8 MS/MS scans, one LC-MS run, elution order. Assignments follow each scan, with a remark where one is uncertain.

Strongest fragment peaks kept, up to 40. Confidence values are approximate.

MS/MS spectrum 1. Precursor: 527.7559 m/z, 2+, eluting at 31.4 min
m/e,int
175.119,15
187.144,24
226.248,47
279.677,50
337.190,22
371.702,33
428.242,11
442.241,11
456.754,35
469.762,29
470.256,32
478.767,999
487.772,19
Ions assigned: 175.12 y1, 187.14 a2, 279.68 y4^2+, 337.19 y5^2+, 371.70 y6-H3PO4^2+, 428.24 y3-NH3, 478.77 precursor-H3PO4^2+
Possible sequences:
1) TLS[Phospho]DLNRR: 95%
Mass error: +0.4 ppm

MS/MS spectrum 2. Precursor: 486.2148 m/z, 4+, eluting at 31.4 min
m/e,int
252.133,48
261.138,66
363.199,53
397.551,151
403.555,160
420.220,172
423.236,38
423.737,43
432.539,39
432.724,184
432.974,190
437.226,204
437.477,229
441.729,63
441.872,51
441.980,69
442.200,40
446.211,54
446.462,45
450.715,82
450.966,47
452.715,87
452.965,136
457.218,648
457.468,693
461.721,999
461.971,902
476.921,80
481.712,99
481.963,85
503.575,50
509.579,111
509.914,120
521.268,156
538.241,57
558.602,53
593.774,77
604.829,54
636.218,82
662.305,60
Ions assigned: 252.13 y5-H2O^2+, 261.14 y5^2+, 363.20 y3, 403.56 y11^3+, 420.22 y4, 461.72 precursor-H3PO4^4+, 461.97 precursor-H3PO4^4+ 13C, 481.71 precursor-H2O^4+, 481.96 precursor-NH3^4+, 509.58 y13^3+, 509.91 y13^3+ 13C, 521.27 y5, 558.60 y14^3+, 593.77 b10-H3PO4^2+, 604.83 y11^2+, 636.22 b5-H3PO4, 662.31 b11-H3PO4^2+
Possible sequences:
1) S[Phospho]TFHT[Phospho]PSRPIHTGTSR: 50%
2) ST[Phospho]FHT[Phospho]PSRPIHTGTSR: 20%
3) S[Phospho]T[Phospho]FHTPSRPIHTGTSR: 15%
The site of the modification is ambiguous.

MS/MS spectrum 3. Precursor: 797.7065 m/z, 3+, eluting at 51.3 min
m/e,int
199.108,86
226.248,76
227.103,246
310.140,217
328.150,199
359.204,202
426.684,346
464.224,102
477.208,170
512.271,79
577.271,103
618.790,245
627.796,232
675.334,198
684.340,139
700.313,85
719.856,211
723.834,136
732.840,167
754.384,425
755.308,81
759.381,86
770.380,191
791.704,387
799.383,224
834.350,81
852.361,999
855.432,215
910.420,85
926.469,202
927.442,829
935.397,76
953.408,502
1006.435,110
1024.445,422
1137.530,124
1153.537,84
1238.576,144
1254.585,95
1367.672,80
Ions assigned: 199.11 int. TP, 227.10 int. PE, 310.14 int. PET-H2O, 328.15 int. PET, 359.20 y3, 426.68 y7^2+, 464.22 b8^2+, 477.21 y8^2+, 512.27 int. PETLA, 577.27 b10^2+, 618.79 b11-H2O^2+, 627.80 b11^2+, 675.33 b12-H2O^2+, 684.34 b12^2+, 700.31 b6, 719.86 b13^2+, 723.83 y13-H2O^2+, 732.84 y13^2+, 754.38 y7-H3PO4, 755.31 y6, 770.38 b14^2+, 791.70 precursor-H2O^3+, 799.38 b7, 834.35 y7-H2O, 852.36 y7, 855.43 y8-H3PO4, 910.42 b8-NH3, 926.47 y9-H3PO4, 927.44 b8, 935.40 y8-H2O, 953.41 y8, 1006.44 y9-H2O, 1024.45 y9, 1137.53 y10, 1153.54 b10, 1238.58 y11, 1254.59 b11, 1367.67 b12
Possible sequences:
1) SPEKEEVQPETLATPTQS[Phospho]PSR: 95%
Mass error: -1.1 ppm

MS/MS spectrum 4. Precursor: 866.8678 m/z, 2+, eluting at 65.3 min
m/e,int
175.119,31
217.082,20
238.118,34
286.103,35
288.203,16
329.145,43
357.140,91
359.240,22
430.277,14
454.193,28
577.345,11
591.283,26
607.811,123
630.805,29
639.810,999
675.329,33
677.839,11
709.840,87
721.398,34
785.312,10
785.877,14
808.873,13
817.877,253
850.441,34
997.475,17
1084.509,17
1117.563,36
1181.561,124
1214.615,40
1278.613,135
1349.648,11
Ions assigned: 175.12 y1, 217.08 b2, 286.10 b3-H3PO4, 288.20 y2, 357.14 b4-H3PO4, 359.24 y3, 430.28 y4, 454.19 b5-H3PO4, 577.35 y5, 591.28 y11^2+, 607.81 y12-CH4SO^2+, 630.81 y12-H2O^2+, 639.81 y12^2+, 675.33 y13^2+, 709.84 y14-H3PO4^2+, 721.40 y7, 785.31 b8-H3PO4, 817.88 precursor-H3PO4^2+, 850.44 y8, 997.48 y9, 1084.51 y10, 1117.56 y11-CH4SO, 1181.56 y11, 1214.62 y12-CH4SO, 1278.61 y12, 1349.65 y13
Possible sequences:
1) SES[Phospho]APPSM[Oxidation]EGSFAALR: 98%
Mass error: +2.0 ppm

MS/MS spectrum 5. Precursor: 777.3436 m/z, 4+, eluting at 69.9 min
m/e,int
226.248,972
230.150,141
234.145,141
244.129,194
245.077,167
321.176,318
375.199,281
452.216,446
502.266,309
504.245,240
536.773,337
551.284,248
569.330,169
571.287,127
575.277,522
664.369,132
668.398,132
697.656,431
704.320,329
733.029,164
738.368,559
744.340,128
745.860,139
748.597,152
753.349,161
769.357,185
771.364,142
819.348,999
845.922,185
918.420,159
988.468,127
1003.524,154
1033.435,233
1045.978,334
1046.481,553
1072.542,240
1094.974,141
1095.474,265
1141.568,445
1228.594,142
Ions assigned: 375.20 y3, 504.25 y4, 575.28 y5, 704.32 y6, 745.86 b13^2+, 819.35 y7, 845.92 b15^2+, 918.42 y8, 988.47 b18-H3PO4^2+, 1033.44 y9, 1045.98 b19-H3PO4^2+, 1046.48 b19-H3PO4^2+ 13C, 1094.97 b19^2+, 1095.47 b19^2+ 13C, 1228.59 b11
Possible sequences:
1) KSEIIGNQDKDFDSIS[Phospho]SEDVDEAEAER: 50%
2) KSEIIGNQDKDFDSISS[Phospho]EDVDEAEAER: 25%
3) KSEIIGNQDKDFDS[Phospho]ISSEDVDEAEAER: 10%
The site of the modification is ambiguous.

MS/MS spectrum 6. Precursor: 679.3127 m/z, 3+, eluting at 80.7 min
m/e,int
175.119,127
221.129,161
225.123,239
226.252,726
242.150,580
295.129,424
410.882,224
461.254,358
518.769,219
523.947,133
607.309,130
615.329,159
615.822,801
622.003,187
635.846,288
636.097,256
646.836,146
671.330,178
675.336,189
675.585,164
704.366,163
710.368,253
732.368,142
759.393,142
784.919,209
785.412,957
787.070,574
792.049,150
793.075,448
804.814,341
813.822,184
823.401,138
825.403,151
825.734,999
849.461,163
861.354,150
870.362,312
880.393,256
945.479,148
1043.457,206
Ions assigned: 175.12 y1, 615.82 y12-H3PO4^2+, 732.37 y6-H3PO4, 880.39 b8, 945.48 y9-H3PO4, 1043.46 y9
Possible sequences:
1) FNHPDPTAIGGVDS[Phospho]PLYR: 90%
Mass error: -1.9 ppm

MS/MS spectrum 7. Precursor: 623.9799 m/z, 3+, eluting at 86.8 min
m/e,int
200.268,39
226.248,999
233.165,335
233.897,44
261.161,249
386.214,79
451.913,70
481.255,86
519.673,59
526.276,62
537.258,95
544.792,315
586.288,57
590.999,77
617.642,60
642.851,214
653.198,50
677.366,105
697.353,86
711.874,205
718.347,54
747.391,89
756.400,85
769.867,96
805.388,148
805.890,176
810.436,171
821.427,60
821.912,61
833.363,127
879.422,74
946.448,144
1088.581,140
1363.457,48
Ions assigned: 233.17 a2, 261.16 b2, 386.21 y3, 537.26 y14^3+, 544.79 y9^2+, 642.85 y11^2+, 677.37 y12-H3PO4^2+, 756.40 y14-H3PO4^2+, 769.87 y13^2+, 805.39 y14^2+, 805.89 y14^2+ 13C, 1088.58 y9
Possible sequences:
1) LFASS[Phospho]PVPAHFLHPNR: 90%
Mass error: +4.9 ppm
From protein: Homeodomain-like superfamily protein (T7M13.16, Q9SG82)
Position in protein: 181-196

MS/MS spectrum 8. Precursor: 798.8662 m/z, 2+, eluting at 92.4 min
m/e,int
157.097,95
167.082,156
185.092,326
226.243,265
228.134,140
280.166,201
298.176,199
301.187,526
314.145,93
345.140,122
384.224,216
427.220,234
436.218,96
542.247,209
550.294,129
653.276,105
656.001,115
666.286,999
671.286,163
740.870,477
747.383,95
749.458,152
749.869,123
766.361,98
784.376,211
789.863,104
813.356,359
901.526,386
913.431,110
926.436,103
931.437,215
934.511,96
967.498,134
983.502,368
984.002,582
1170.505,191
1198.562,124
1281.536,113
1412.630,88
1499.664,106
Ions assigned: 157.10 a2, 167.08 b2-H2O, 185.09 b2, 280.17 b3-H2O, 298.18 b3, 301.19 y3, 384.22 y4-H3PO4, 427.22 b4, 542.25 b5, 653.28 b6-H2O, 666.29 y6, 671.29 b6, 749.87 precursor-H3PO4^2+, 766.36 b7-H2O, 784.38 b7, 789.86 precursor-H2O^2+, 813.36 y7, 913.43 b8-H2O, 926.44 y8, 931.44 b8, 1170.51 y10, 1198.56 b11-H3PO4, 1281.54 y11-H2O, 1412.63 y12, 1499.66 y13
Possible sequences:
1) PSIEDELFPST[Phospho]PGK: 85%
2) PSIEDELFPS[Phospho]TPGK: 10%
The site of the modification is ambiguous.
Mass error: +3.6 ppm
From protein: UDP-glucuronate 4-epimerase 1 (GAE1, Q9M0B6)
Position in protein: 2-15

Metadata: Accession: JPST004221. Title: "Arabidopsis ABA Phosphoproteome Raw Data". The sample comes from Arabidopsis thaliana. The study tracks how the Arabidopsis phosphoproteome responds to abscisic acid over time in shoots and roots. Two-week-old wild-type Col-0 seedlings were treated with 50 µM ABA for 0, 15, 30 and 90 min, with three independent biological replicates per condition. The sample: strain: Col-0; genotype: wild type; material: root; treatment: abscisic acid (ABA); dose: 50 µM; time: 0 min; extract: phosphopeptide enrichment (HAMMOC). Protein digestion was performed with trypsin. The mass spectrometer used was Q Exactive, with HCD as the fragmentation method.